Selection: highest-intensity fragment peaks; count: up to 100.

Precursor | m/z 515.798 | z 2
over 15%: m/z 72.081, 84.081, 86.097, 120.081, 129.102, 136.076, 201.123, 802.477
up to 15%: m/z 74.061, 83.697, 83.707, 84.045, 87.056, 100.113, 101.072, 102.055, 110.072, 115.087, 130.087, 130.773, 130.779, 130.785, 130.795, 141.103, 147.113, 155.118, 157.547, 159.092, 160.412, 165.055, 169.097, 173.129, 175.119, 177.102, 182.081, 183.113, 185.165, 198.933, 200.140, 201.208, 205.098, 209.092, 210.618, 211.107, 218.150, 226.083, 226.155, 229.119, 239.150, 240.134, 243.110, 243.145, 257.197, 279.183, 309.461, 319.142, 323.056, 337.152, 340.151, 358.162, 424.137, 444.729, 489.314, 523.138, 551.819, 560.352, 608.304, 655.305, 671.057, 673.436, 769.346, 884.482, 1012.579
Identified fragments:
y1 147.113
y4 489.314
y5 560.352
y6 673.436
y7 802.477
b2 229.119
b3 358.162
b8 884.482
y1-18 129.102
y1-17 130.087
b2-18 211.107
b3-18 340.151
a1 102.055
a2 201.123
imm(V) 72.081
imm(E-18) 84.045
imm(K-17) 84.081
imm(L/I) 86.097
Ranking:
#1 EVELASRVK, 0.99
Elemental formula: C44H79N13O15 | Intensity explained: 60% | Backbone bonds with an ion: 5 of 8 | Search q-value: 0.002 | Source protein: Plectin (PLEC, Q15149) | Location: 1651-1659 | Observed mass: 1029.581 Da

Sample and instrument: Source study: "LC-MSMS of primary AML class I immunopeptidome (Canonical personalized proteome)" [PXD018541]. Derived from Homo sapiens. Experimental condition: material: leukemic blasts; clinical group: acute myeloid leukemia; extract: MHC class I peptides. There was no protease digestion in this experiment. Recorded on Q Exactive HF.